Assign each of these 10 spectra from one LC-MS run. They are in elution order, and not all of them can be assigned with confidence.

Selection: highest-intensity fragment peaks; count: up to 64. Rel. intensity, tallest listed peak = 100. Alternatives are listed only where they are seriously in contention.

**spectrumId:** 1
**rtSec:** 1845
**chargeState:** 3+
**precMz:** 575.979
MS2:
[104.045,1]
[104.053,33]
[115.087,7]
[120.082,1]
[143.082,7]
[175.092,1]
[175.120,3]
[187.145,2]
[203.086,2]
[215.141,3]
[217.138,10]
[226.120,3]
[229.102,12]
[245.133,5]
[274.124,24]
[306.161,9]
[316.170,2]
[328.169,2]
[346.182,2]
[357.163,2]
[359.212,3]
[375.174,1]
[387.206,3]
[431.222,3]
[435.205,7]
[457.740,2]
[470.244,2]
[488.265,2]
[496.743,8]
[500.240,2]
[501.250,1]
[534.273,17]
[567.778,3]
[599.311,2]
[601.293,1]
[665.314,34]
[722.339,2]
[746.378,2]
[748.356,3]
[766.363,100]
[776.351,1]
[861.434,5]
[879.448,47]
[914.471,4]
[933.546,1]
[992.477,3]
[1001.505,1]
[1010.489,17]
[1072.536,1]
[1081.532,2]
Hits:
* PQTLTLASPAFVHMGR	90%
Formula: C77H124N22O21S
Matched intensity: 13%
Bonds covered: 8 of 15
Neutral mass: 1724.915 Da
Assignments:
| m/z | ion |
|---|---|
| 104.053 | immonium M |
| 120.082 | immonium F |
| 175.120 | y1+ |
| 226.120 | b2+ |
| 457.740 | y8++ |
| 500.240 | y4+ |
| 501.250 | y9++ |
| 599.311 | y5+ |
| 746.378 | y6+ |
| 914.471 | y8+ |
| 1001.505 | y9+ |
| 1072.536 | y10+ |
Likely interfering peptide: AAMLTMVEMR [z=2] - b2+ 143.082, b3+ 274.124, y2+ 306.161, b4+ 387.206, y3+ 435.205, y4+ 534.273, y5+ 665.314, y6+ 766.363, y7+ 879.448, y8+ 1010.489, y9+ 1081.532

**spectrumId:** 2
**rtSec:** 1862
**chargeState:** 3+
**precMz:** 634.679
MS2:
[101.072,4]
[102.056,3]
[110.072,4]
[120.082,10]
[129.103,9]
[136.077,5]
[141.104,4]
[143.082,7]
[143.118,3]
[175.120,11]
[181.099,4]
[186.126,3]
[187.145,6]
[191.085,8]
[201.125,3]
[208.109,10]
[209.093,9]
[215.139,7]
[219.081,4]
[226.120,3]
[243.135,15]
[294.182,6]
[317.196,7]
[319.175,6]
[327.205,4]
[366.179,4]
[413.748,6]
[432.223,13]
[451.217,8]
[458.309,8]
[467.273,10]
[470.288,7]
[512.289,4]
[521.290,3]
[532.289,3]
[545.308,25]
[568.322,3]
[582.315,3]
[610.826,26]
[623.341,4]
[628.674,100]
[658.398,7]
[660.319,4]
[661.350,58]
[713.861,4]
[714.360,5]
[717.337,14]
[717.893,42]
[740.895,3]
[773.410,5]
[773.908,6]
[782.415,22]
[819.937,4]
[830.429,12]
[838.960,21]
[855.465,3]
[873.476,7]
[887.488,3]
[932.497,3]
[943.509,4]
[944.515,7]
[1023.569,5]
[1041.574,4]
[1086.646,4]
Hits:
* QPLELTGTEGRFDVLAR	99%
Formula: C83H136N24O27
Matched intensity: 64%
Bonds covered: 10 of 16
Neutral mass: 1901.015 Da
Assignments:
| m/z | ion |
|---|---|
| 101.072 | a1+ |
| 102.056 | immonium E |
| 120.082 | immonium F |
| 175.120 | y1+ |
| 187.145 | int(LT-CO) |
| 208.109 | b2-H2O+ |
| 209.093 | b2-NH3+ |
| 215.139 | int(LT) |
| 226.120 | b2+ |
| 243.135 | int(LE) |
| 451.217 | b4-NH3+ |
| 458.309 | y4+ |
| 467.273 | y8++ |
| 582.315 | y10++ |
| 610.826 | y11++ |
| 628.674 | parent-H2O+++ |
| 661.350 | y12++ |
| 713.861 | b13-H2O++ |
| 714.360 | b13-H2O++ isotope |
| 717.893 | y13++ |
| 773.410 | y14-H2O++ |
| 773.908 | y14-NH3++ |
| 782.415 | y14++ |
| 819.937 | b15-H2O++ |
| 838.960 | y15++ |
| 887.488 | y16++ |
Likely interfering peptide: SMLTVHIDGKTTTIPAGGTILDAAR [z=4] - b2+ 219.081, y3+ 317.196, y4+ 432.223, y5+ 545.308, y11+ 1041.574

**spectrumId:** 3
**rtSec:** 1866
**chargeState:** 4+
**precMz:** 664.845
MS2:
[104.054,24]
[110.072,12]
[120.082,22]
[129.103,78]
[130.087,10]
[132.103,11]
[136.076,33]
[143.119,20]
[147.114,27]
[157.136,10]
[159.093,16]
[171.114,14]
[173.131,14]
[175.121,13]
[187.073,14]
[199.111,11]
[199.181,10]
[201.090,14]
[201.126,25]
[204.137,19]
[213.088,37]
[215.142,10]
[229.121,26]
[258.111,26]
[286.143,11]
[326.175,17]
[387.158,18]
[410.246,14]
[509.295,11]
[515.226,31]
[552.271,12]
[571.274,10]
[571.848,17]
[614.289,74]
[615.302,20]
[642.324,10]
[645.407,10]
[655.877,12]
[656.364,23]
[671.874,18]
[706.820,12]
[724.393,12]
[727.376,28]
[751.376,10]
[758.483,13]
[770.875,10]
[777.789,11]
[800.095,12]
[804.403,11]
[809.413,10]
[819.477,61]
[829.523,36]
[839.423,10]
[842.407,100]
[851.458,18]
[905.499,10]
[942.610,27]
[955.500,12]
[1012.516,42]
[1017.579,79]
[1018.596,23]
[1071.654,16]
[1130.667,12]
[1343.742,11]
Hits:
* RNEDVIDLGMGNPDLPTPPHIVEK	90%
Formula: C115H186N32O38S
Matched intensity: 57%
Bonds covered: 11 of 23
Neutral mass: 2655.351 Da
Assignments:
| m/z | ion |
|---|---|
| 104.054 | immonium M |
| 110.072 | immonium H |
| 129.103 | y1-H2O+ |
| 130.087 | y1-NH3+ |
| 143.119 | int(LG-CO) |
| 147.114 | y1+ |
| 171.114 | int(LG) |
| 199.111 | int(PT) |
| 201.126 | int(ID-CO) |
| 213.088 | int(PD) |
| 229.121 | int(ID) |
| 286.143 | int(DLG) |
| 326.175 | int(PDL) |
| 410.246 | y7++ |
| 509.295 | y9++ |
| 515.226 | b4+ |
| 614.289 | b5+ |
| 671.874 | y12++ |
| 727.376 | b6+ |
| 819.477 | y7+ |
| 842.407 | b7+ |
| 955.500 | b8+ |
| 1012.516 | b9+ |
| 1017.579 | y9+ |
| 1130.667 | y10+ |

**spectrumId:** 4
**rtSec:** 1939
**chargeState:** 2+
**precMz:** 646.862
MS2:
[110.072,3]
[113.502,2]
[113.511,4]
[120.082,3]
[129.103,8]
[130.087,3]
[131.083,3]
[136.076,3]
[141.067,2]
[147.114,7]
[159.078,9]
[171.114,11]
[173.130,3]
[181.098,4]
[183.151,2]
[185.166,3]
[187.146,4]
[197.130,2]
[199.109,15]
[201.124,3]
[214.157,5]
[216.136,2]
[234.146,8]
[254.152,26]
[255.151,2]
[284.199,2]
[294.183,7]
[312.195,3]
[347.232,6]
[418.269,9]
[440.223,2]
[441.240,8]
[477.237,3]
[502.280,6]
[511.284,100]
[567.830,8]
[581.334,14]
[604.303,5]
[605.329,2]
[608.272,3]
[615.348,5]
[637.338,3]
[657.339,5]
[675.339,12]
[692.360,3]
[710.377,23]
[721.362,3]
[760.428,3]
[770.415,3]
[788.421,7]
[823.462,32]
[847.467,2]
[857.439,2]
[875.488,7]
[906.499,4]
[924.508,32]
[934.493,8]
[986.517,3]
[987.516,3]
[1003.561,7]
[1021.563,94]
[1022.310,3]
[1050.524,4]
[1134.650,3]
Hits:
* ASLPTIEYALSK	99%
Formula: C59H97N13O19
Matched intensity: 83%
Bonds covered: 10 of 11
Neutral mass: 1291.709 Da
Assignments:
| m/z | ion |
|---|---|
| 129.103 | y1-H2O+ |
| 130.087 | y1-NH3+ |
| 131.083 | a2+ |
| 136.076 | immonium Y |
| 141.067 | b2-H2O+ |
| 147.114 | y1+ |
| 159.078 | b2+ |
| 171.114 | int(PT-CO) |
| 173.130 | int(SL-CO) |
| 181.098 | int(PT-H2O) |
| 199.109 | int(PT) |
| 201.124 | int(SL) |
| 216.136 | y2-H2O+ |
| 234.146 | y2+ |
| 254.152 | b3-H2O+ |
| 294.183 | int(LPT-H2O) |
| 312.195 | int(LPT) |
| 347.232 | y3+ |
| 418.269 | y4+ |
| 441.240 | int(PTIE) |
| 477.237 | int(IEYA) |
| 502.280 | y9-H2O++ |
| 511.284 | y9++ |
| 567.830 | y10++ |
| 581.334 | y5+ |
| 604.303 | int(PTIEY) |
| 675.339 | int(PTIEYA) |
| 692.360 | y6-H2O+ |
| 710.377 | y6+ |
| 823.462 | y7+ |
| 857.439 | b8-H2O+ |
| 906.499 | y8-H2O+ |
| 924.508 | y8+ |
| 1003.561 | y9-H2O+ |
| 1021.563 | y9+ |
| 1134.650 | y10+ |

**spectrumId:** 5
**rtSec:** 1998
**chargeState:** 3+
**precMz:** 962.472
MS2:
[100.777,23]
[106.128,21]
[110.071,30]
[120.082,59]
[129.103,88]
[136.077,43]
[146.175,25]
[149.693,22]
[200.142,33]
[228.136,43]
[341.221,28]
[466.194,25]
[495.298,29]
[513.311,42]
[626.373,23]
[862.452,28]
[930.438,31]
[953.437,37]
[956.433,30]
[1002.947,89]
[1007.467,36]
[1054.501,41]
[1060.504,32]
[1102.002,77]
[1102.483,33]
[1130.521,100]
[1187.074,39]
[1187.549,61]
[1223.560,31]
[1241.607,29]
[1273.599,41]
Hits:
* NLITAIGPTPAMGDEESEEKEAENLAR	60%
Neutral mass: 2884.394 Da
Assignments:
| m/z | ion |
|---|---|
| 200.142 | a2+ |
| 228.136 | b2+ |
| 341.221 | b3+ |
| 495.298 | b5-H2O+ |
| 513.311 | b5+ |
| 1002.947 | y18++ |
| 1102.002 | y20++ |
| 1130.521 | y21++ |
| 1187.074 | y22++ |

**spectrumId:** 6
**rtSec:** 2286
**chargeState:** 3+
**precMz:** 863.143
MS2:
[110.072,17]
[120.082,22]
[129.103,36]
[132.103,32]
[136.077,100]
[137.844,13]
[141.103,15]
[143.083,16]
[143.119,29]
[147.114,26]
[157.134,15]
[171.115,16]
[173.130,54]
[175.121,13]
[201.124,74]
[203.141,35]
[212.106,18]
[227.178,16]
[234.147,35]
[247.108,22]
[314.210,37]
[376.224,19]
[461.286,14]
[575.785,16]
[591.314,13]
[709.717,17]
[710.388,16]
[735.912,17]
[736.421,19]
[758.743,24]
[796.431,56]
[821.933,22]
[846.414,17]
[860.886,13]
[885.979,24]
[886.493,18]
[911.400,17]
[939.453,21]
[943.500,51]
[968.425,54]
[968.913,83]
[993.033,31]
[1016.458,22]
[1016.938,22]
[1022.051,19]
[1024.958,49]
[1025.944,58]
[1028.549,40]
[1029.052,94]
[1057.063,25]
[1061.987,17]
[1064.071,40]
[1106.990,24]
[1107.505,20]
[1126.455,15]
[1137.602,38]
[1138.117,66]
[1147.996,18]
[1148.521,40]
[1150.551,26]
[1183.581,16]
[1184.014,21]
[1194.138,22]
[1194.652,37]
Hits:
* TVLFAAVDKGDANMRPLLEAVAASK	99%
Formula: C114H191N31O35S
Matched intensity: 42%
Bonds covered: 13 of 24
Neutral mass: 2586.407 Da
Assignments:
| m/z | ion |
|---|---|
| 120.082 | immonium F |
| 129.103 | y1-H2O+ |
| 147.114 | y1+ |
| 173.130 | a2+ |
| 201.124 | b2+ |
| 234.147 | y2+ |
| 314.210 | b3+ |
| 376.224 | y4+ |
| 461.286 | b4+ |
| 735.912 | y14++ |
| 758.743 | y22+++ |
| 796.431 | y23+++ |
| 821.933 | y16++ |
| 885.979 | y17++ |
| 943.500 | y18++ |
| 993.033 | y19++ |
| 1028.549 | y20++ |
| 1029.052 | y20++ isotope |
| 1057.063 | b20++ |
| 1064.071 | y21++ |
| 1137.602 | y22++ |
| 1194.138 | y23++ |

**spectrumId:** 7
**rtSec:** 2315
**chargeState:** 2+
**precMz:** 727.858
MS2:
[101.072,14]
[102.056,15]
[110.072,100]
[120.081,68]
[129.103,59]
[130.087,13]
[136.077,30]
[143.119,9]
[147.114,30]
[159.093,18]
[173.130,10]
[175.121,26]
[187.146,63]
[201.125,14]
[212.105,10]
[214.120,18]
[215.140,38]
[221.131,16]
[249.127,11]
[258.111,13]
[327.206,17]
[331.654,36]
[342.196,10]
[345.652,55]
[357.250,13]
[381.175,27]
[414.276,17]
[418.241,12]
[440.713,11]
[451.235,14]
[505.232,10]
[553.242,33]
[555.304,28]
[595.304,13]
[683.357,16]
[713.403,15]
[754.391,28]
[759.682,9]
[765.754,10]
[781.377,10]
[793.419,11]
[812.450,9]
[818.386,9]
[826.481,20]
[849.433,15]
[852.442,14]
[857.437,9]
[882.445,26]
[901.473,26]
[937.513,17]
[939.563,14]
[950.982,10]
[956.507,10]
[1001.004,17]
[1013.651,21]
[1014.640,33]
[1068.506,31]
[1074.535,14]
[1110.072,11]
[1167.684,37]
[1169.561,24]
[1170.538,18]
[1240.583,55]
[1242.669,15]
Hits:
* TLATGETWFWSR	90%
Formula: C68H95N17O19
Matched intensity: 27%
Bonds covered: 7 of 11
Neutral mass: 1453.701 Da
Assignments:
| m/z | ion |
|---|---|
| 102.056 | immonium E |
| 120.081 | immonium F |
| 159.093 | immonium W |
| 175.121 | y1+ |
| 187.146 | a2+ |
| 215.140 | b2+ |
| 595.304 | y4+ |
| 781.377 | y5+ |
| 882.445 | y6+ |
| 1068.506 | y8+ |
| 1169.561 | y9+ |
| 1240.583 | y10+ |

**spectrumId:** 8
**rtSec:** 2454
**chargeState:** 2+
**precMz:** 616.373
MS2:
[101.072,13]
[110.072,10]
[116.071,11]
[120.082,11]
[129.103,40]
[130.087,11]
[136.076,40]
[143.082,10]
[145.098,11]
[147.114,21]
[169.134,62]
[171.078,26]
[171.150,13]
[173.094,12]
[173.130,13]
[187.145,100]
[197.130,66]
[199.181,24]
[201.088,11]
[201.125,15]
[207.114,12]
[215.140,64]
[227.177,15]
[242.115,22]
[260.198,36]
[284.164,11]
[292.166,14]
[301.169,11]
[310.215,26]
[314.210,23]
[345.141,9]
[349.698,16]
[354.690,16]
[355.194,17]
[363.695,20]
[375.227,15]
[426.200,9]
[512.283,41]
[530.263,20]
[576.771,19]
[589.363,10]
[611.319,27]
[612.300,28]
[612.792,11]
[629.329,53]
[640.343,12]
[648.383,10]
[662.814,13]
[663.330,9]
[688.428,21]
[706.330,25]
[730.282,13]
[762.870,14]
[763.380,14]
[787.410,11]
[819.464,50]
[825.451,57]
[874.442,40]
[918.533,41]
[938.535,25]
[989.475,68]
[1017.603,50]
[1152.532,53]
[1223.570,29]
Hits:
* TIVVMVETLVK	98%
Formula: C56H102N12O16S
Matched intensity: 31%
Bonds covered: 6 of 10
Neutral mass: 1230.731 Da
Assignments:
| m/z | ion |
|---|---|
| 129.103 | y1-H2O+ |
| 130.087 | y1-NH3+ |
| 147.114 | y1+ |
| 187.145 | a2+ |
| 197.130 | b2-H2O+ |
| 215.140 | b2+ |
| 314.210 | b3+ |
| 589.363 | y5+ |
| 688.428 | y6+ |
| 819.464 | y7+ |
| 918.533 | y8+ |
| 1017.603 | y9+ |
Likely interfering peptide: GKDQTVPVILSTAYDSFQHDLK [z=4] - y2+ 260.198, y3+ 375.227, y4+ 512.283, b5+ 530.263, b6+ 629.329, y5+ 640.343, y6+ 787.410, b8+ 825.451, y7+ 874.442, b9+ 938.535, y8+ 989.475, y9+ 1152.532, y10+ 1223.570

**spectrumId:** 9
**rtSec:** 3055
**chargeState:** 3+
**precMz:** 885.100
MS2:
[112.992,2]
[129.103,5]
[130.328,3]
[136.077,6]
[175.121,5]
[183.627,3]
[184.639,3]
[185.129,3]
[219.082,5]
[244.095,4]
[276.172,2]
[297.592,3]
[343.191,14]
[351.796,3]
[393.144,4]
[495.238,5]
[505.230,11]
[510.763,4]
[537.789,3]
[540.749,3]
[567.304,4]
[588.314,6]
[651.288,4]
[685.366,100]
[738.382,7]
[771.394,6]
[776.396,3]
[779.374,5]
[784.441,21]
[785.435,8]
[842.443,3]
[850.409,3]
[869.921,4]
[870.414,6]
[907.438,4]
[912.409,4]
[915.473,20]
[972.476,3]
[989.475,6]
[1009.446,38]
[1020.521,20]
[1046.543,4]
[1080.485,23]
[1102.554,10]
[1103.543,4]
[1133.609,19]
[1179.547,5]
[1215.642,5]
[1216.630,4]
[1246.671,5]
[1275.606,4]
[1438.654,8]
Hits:
* EKLDDAVAM(+15.99)IIYDNMMVPGINER	90%
Formula: C113H185N29O38S3
Matched intensity: 51%
Bonds covered: 11 of 22
Neutral mass: 2652.278 Da
Assignments:
| m/z | ion |
|---|---|
| 136.077 | immonium Y |
| 175.121 | y1+ |
| 219.082 | int(AM(+15.99)) |
| 244.095 | int(NE) |
| 343.191 | y6++ |
| 393.144 | int(YDN) |
| 495.238 | b9++ |
| 588.314 | y5+ |
| 685.366 | y6+ |
| 771.394 | b7+ |
| 784.441 | y7+ |
| 842.443 | b8+ |
| 869.921 | b15++ |
| 915.473 | y8+ |
| 989.475 | b9+ |
| 1102.554 | b10+ |
| 1215.642 | b11+ |
| 1275.606 | y11+ |
| 1438.654 | y12+ |

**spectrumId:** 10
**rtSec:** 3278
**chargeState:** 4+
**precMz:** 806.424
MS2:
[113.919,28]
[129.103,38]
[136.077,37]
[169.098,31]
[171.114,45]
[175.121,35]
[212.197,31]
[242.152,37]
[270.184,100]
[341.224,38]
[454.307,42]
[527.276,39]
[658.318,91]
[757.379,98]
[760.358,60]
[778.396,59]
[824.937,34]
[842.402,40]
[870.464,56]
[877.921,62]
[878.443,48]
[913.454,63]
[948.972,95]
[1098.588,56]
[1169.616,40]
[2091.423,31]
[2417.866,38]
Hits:
* GLVLAGYPAEEILAAAEEQQADLIVMGTHGR	90%
Formula: C141H228N38O46S
Matched intensity: 73%
Bonds covered: 14 of 30
Neutral mass: 3221.667 Da
Assignments:
| m/z | ion |
|---|---|
| 136.077 | immonium Y |
| 169.098 | int(PA) |
| 171.114 | b2+ |
| 175.121 | y1+ |
| 242.152 | int(LAG) |
| 270.184 | b3+ |
| 341.224 | int(VLAG) |
| 454.307 | b5+ |
| 527.276 | y5+ |
| 658.318 | y6+ |
| 757.379 | y7+ |
| 842.402 | y15++ |
| 870.464 | y8+ |
| 877.921 | y16++ |
| 913.454 | y17++ |
| 948.972 | y18++ |
| 1098.588 | y10+ |
| 1169.616 | y11+ |

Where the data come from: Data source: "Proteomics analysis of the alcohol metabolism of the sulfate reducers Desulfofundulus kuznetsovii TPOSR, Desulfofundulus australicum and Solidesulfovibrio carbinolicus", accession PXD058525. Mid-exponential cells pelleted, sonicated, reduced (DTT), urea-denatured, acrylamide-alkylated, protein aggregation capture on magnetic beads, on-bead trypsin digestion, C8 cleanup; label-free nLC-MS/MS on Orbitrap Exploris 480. Sample conditions: material: cells; genotype: wild type; treatment: electron donor: methanol; dose: 20 mM; medium: sulfate basal medium with cobalt and vitamin B12; time: mid-exponential phase. The proteins were cleaved with trypsin. Fragmentation by HCD; spectra measured on Orbitrap Exploris 480.